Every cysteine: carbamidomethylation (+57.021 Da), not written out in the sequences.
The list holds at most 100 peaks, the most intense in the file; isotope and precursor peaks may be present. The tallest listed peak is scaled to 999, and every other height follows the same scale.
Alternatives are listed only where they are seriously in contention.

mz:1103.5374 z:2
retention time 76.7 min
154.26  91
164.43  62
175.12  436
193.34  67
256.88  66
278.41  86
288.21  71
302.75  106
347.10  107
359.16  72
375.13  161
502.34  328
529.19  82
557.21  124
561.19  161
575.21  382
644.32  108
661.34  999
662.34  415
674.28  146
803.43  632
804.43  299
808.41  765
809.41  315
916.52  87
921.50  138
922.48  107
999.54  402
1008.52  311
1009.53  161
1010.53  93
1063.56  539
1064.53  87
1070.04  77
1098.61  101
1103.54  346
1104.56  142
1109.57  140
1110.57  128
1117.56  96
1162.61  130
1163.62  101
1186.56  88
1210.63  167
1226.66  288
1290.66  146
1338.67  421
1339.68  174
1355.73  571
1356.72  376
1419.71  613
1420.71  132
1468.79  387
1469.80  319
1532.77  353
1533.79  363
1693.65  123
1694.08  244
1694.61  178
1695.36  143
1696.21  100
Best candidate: LGECDVIEQVM(ox)IGEDTLLR
How sure: 99%
Modifications: oxidation on M11 | Precursor error: -2.5 ppm | Intensity explained: 41% | Source protein: T-complex protein 1 subunit beta (CCT2, Q9W392) | Position in protein: 343-361 | Observed mass: 2205.060 Da
Fragment assignments:
803.43 y7
1419.71 y12
1063.56 y9
175.12 y1
999.54 y9-64
575.21 b5
1533.79 y13 iso1
1532.77 y13
1103.54 p^2
502.34 y4
804.43 y7 iso1
375.13 internal CDV
1290.66 y11
674.28 b6
1420.71 y12 iso1
1162.61 y10
557.21 b5-18
1098.61 y10-64
1163.62 y10 iso1
916.52 y8
288.21 y2

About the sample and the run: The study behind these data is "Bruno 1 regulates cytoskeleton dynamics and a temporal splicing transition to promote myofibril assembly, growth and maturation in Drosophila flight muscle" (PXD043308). Origin (species): Drosophila melanogaster. Recorded for this sample: material: flight muscle. Protease used: trypsin. Run on Q Exactive HF, fragmented with HCD.